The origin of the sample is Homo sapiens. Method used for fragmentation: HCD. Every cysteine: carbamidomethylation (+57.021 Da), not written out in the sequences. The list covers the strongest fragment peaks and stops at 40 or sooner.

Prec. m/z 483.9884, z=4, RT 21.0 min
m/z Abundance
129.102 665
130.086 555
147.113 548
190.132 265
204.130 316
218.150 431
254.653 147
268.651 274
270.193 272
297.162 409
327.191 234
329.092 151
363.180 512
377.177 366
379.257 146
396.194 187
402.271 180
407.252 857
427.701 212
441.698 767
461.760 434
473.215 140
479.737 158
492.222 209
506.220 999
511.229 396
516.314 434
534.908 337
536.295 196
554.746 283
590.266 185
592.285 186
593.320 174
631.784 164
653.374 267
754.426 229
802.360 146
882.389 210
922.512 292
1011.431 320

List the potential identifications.
RIHEGCEEPATHNALAK (high)

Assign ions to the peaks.
506.220 b8++
407.252 b3+
441.698 b7++
129.102 y1-H2O+
130.086 y1-NH3+
147.113 y1+
461.760 y9++
516.314 y5+
218.150 y2+
297.162 b5++
511.229 b13+++
377.177 b6++
534.908 b14+++
1011.431 b8+
204.130 b3++
922.512 y9+
554.746 b9++
268.651 b4++
270.193 b2+
653.374 y6+
327.191 y6++
754.426 y7+
882.389 b7+
536.295 b4+
592.285 internal PATHNA
590.266 b10++
402.271 y4+
593.320 b5+
631.784 b11-H2O++
479.737 parent-NH3++++
379.257 a3+
473.215 b12+++